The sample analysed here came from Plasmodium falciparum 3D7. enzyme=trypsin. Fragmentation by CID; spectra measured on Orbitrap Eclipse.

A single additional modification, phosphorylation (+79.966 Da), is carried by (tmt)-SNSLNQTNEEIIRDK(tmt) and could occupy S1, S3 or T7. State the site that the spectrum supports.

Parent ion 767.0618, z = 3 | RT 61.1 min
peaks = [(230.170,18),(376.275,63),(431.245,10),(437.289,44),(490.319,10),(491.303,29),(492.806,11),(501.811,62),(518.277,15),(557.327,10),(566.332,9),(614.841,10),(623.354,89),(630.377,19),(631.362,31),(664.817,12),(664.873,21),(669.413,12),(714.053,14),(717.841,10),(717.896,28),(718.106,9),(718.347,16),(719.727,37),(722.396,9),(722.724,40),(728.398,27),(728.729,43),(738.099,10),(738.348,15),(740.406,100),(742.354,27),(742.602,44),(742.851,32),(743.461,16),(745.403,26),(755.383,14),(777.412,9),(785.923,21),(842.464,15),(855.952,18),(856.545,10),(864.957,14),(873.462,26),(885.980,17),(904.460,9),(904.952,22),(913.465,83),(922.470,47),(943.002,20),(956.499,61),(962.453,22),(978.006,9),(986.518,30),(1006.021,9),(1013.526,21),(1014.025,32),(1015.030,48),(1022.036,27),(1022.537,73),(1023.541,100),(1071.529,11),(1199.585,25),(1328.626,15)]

T7 accounts for b4+ at 631.362, b5+ at 745.403 and b6+ at 873.462, which S3 cannot do. b4+ at 631.362, b5+ at 745.403 and b6+ at 873.462: consistent with T7, not with S1. The modification is placed on T7, which gives (tmt)-SNSLNQT(ph)NEEIIRDK(tmt).

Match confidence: 0.99
Explained peaks:
376.275 y1+
491.303 y2+
437.289 y5++
501.811 y6++
566.332 y7++
623.354 y8++
431.245 b2+
518.277 b3+
631.362 b4+
745.403 b5+
873.462 b6+
962.453 b14++
630.377 y3-NH3+
743.461 y4-NH3+
856.545 y5-NH3+
492.806 y6-H2O++
557.327 y7-H2O++
614.841 y8-NH3++
664.873 y9-H3PO4++
785.923 y11-H3PO4++
842.464 y12-H3PO4++
885.980 y13-H3PO4++
943.002 y14-H3PO4++
956.499 b7-H3PO4+
1199.585 b9-H3PO4+
1328.626 b10-H3PO4+
855.952 b13-H3PO4++
913.465 b14-H3PO4++
230.170 intact tag